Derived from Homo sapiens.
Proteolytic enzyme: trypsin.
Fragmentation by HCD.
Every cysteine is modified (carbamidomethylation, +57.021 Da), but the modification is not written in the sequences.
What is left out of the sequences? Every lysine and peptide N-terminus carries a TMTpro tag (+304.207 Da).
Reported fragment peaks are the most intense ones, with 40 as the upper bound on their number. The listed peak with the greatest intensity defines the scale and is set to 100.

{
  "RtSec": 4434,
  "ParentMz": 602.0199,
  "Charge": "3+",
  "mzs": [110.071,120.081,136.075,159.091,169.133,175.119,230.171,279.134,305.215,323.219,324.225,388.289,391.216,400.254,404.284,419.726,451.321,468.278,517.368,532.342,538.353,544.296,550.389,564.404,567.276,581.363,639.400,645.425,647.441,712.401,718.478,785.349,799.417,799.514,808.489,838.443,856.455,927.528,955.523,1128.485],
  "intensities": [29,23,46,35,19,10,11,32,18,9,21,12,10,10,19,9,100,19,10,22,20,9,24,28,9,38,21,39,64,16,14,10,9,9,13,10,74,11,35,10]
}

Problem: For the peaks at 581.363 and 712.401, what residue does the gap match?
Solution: The spacing comes out at 131.038. That corresponds to methionine (M), residue mass 131.040.

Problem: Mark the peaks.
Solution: 451.321 y1 | 550.389 y2 | 647.441 y3 | 324.225 y3^2 | 718.478 y4 | 468.278 b1 | 581.363 b2 | 712.401 b3 | 856.455 b5 | 955.523 b6 | 838.443 b5-18 | 927.528 a6 | 136.075 immonium Y | 305.215 tag ion

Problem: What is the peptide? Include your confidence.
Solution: YLMSGVMAPVK
Confidence: 99%
Lower-ranked matches: none found

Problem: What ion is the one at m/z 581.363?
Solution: Identity of m/z 581.363: b2 - the first 2 residues (YL), charge 1+.

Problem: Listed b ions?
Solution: b1, b2, b3, b5 and b6.

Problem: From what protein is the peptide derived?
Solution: Non-lysosomal glucosylceramidase (GBA2, Q9HCG7), residues 576 to 586.

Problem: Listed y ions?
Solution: y1, y2, y3 and y4.